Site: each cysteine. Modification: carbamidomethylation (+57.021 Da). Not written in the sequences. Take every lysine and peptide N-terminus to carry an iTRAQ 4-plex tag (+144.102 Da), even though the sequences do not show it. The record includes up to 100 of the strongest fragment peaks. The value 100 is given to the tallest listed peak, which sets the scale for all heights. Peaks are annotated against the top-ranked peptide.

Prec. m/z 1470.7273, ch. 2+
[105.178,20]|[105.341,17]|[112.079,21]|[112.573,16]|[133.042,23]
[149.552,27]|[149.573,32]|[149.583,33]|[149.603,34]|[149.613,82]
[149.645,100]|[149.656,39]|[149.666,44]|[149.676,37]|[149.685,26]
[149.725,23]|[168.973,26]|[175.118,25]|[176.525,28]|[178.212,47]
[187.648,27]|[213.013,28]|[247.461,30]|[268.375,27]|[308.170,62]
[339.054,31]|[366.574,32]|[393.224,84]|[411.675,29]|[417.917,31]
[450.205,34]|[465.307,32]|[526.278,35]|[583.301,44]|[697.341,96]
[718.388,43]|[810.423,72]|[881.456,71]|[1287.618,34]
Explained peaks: 175.118 -> y1 | 393.224 -> y3 | 718.388 -> y6 | 1287.618 -> y10 | 308.170 -> b1 | 526.278 -> b3 | 583.301 -> b4 | 697.341 -> b5 | 810.423 -> b6 | 881.456 -> b7 | 133.042 -> imm C(cam)
Proposed peptide: YFAGNLASGGAAGATSLCFVYPLDFAR
Est. probability: 0.90
Modifications: only the fixed ones
Molecular formula: C132[13C]3H198N33[15N]O38S
Calculated mass: 2939.4398 Da
Error: +0.1 ppm
Bond coverage: 10 of 26
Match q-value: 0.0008
Observed mass: 2939.440 Da
Order not shown by the fragments: F2-A3, S8-L17, C18-Y21, P22-D24, F25-A26

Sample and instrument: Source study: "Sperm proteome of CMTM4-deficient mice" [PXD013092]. The sample originates from Mus musculus. Experimental condition: material: sperm; itraq mix: Cmtm4 knockout and wild type. Proteolysis was carried out with trypsin. Instrument = Q Exactive.